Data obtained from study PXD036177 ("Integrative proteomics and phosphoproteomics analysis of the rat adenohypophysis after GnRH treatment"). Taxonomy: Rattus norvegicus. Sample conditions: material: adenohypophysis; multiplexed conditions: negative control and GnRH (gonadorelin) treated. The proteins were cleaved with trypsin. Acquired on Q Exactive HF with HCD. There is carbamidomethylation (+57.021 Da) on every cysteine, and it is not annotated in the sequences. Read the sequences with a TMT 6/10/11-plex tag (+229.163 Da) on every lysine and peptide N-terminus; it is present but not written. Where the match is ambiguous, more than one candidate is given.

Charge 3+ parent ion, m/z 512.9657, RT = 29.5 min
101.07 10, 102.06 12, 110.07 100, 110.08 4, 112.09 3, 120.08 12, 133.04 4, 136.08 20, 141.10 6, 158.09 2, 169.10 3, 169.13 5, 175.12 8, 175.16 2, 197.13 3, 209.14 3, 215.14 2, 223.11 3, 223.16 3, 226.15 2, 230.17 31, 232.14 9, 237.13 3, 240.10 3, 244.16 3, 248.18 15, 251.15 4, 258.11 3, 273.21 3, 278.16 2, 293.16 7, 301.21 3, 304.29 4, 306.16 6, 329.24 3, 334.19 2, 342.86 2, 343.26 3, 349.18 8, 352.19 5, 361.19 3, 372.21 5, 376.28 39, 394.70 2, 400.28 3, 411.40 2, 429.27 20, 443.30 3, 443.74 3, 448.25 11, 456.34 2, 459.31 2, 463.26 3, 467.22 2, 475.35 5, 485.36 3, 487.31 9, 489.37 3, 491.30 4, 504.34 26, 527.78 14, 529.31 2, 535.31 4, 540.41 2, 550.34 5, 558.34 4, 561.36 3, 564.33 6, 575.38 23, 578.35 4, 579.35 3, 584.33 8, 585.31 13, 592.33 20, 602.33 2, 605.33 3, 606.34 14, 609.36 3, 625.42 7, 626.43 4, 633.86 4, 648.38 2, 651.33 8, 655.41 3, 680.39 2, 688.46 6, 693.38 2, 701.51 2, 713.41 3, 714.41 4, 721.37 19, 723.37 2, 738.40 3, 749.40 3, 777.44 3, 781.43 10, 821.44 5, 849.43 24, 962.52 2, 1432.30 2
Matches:
1. AQYEQLAQK (0.99)
Modified residues: only the fixed ones
Formula: C63[13C]8H115N15[15N]2O20
Calculated mass: 1535.8713 Da
Mass error: +2.6 ppm
Observed mass: 1535.875 Da
Stretches of unproven order: none
Labelled peaks: 376.28 = y1; 504.34 = y2; 575.38 = y3; 688.46 = y4; 301.21 = b1; 429.27 = b2; 592.33 = b3; 721.37 = b4; 849.43 = b5; 962.52 = b6; 487.31 = y2-NH3; 244.16 = y2-NH3++; 558.34 = y3-NH3; 273.21 = a1; 564.33 = a3; 693.38 = a4; 821.44 = a5; 101.07 = Imm-Q; 102.06 = Imm-E; 136.08 = Imm-Y; 230.17 = cleaved tag